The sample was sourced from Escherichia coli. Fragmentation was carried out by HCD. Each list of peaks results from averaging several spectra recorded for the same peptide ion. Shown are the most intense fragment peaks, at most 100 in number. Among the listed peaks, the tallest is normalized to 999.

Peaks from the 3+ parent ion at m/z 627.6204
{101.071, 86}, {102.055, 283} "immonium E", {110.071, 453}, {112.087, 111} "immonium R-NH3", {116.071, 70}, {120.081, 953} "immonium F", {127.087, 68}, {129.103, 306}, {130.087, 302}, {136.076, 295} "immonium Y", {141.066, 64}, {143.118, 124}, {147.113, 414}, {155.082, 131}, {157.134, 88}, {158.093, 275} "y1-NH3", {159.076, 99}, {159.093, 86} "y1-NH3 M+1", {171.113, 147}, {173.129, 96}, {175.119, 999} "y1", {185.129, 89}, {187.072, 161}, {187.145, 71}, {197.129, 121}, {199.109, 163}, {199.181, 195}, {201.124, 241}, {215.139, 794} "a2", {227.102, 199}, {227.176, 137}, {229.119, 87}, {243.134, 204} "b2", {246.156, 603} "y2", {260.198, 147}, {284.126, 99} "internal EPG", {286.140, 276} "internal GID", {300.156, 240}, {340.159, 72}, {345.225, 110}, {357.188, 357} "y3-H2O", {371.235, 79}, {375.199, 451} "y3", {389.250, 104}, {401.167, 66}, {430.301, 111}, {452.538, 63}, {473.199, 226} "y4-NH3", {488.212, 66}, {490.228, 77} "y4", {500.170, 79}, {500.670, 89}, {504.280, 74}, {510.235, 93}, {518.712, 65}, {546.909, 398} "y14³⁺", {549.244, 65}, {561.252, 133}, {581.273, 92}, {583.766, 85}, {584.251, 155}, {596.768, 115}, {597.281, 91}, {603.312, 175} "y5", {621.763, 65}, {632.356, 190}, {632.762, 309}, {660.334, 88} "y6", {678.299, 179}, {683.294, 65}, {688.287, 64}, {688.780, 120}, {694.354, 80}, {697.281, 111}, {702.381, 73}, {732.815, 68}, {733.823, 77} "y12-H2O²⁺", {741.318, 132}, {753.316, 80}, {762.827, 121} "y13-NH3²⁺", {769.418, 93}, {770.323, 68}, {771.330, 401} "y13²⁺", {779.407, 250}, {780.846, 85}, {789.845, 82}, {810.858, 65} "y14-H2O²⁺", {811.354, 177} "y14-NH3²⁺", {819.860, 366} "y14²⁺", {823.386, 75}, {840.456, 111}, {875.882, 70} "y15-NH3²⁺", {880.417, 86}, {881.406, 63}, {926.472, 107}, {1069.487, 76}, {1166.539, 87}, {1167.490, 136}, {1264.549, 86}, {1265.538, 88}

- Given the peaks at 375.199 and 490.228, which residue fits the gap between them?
  Gap: 115.029 | Match: aspartate (D) | Residue mass: 115.027

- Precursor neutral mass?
  Take the m/z, subtract 1.00728, multiply what remains by 3, and you get 1879.839 Da.

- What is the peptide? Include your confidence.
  {"LEPGELYYFAGIDEAR with a potassium ion in place of a proton (+37.956 Da) (unlocalised)": "99%"}